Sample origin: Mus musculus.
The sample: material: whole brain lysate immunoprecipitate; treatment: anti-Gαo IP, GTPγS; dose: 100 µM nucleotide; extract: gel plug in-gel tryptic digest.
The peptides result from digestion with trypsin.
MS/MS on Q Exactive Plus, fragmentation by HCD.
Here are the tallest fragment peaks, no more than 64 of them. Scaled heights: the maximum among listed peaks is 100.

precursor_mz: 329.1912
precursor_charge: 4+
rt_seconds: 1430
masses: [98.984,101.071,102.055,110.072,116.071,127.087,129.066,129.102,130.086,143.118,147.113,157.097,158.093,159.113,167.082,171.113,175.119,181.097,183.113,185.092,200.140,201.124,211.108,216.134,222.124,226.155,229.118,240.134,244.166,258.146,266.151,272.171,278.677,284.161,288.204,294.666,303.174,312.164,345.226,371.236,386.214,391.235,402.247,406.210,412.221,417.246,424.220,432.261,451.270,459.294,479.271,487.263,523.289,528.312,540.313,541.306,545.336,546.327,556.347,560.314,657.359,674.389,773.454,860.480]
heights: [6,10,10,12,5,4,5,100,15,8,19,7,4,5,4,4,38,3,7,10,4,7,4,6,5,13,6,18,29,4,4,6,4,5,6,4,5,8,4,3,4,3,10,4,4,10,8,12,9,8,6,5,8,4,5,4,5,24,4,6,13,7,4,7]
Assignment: VEKPSVQSSKPK, 0.99
Molecular formula: C57H100N16O19
Calculated mass: 1312.7351 Da
Mass error: +0.5 ppm
Matched intensity: 52%
Cleavages seen: 9 of 11
Source protein: Microtubule-associated protein 6 (Map6, Q7TSJ2)
Organism: Mus musculus
Order taken from the database: V1-E2, S9-K10
Fragment annotation: 129.102 (y1-18) | 244.166 (y2) | 546.327 (y5) | 147.113 (y1) | 130.086 (y1-17) | 226.155 (y2-18) | 657.359 (y6-17) | 101.071 (Q immonium) | 102.055 (E immonium) | 459.294 (y4) | 523.289 (b5-18) | 860.480 (y8) | 674.389 (y6) | 201.124 (a2) | 479.271 (y9(2+)) | 229.118 (b2) | 284.161 (internal PSV) | 211.108 (b2-18) | 266.151 (internal PSV-18) | 541.306 (b5) | 773.454 (y7) | 412.221 (internal PSVQ) | 528.312 (y5-18)